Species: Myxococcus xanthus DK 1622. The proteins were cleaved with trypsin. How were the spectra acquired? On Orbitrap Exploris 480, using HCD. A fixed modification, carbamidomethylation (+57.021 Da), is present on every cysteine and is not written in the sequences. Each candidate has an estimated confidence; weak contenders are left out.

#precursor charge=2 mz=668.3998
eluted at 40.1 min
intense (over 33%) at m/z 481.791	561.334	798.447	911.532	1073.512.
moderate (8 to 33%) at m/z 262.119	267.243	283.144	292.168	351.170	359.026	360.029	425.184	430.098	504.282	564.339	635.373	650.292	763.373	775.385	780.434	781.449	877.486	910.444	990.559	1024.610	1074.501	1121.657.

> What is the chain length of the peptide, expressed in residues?
11 residues.

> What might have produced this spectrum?
TIPIIYKDFLL (confidence 99%)

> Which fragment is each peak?
561.334 y9 2+ | 911.532 y7 | 798.447 y6 | 1121.657 y9 | 780.434 y6-H2O | 1024.610 y8 | 635.373 y5 | 504.282 int. KDFL

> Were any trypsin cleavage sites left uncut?
1, on the C-terminal side of K7.